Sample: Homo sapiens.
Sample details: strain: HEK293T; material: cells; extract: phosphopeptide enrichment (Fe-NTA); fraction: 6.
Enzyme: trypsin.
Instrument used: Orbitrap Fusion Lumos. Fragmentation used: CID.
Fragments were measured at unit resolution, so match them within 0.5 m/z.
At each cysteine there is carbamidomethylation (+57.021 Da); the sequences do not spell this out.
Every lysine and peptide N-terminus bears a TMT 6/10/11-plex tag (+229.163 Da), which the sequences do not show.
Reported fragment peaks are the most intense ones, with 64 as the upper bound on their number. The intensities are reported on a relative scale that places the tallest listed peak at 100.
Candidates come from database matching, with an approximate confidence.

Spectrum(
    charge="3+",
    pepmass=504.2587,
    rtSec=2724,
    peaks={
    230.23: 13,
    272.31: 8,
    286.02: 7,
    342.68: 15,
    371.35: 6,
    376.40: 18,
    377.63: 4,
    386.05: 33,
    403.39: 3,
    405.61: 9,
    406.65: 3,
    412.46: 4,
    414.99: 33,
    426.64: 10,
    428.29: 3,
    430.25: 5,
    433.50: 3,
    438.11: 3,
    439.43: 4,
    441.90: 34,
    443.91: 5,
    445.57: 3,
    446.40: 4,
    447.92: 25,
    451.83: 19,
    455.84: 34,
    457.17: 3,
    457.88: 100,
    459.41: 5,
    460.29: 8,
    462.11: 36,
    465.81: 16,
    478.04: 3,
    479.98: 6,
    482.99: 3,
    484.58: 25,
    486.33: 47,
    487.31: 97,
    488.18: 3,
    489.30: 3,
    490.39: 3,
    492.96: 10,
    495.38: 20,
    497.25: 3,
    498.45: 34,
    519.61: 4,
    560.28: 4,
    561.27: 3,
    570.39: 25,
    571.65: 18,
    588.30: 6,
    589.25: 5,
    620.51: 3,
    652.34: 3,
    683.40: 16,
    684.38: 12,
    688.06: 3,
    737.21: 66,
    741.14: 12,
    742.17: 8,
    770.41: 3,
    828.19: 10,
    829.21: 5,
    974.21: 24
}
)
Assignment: IVQIS[Phospho]GNSMPR (50%); else IVQISGNS[Phospho]MPR (45%)
The site of the modification is ambiguous.
Species: Homo sapiens; Neutral mass: 1509.754 Da
Identified fragments for the leading candidate: 486.33: y9-H3PO4^2, 462.11: b7-H3PO4^2 or y8-H2O^2, 498.45: p-H2O^3, 414.99: y7^2, 570.39: b3, 571.65: b9-H3PO4^2, 683.40: b4, 828.19: y7, 405.61: y7-H2O^2 or b6-H3PO4^2, 272.31: y2, 829.21: y7 iso1, 490.39: y4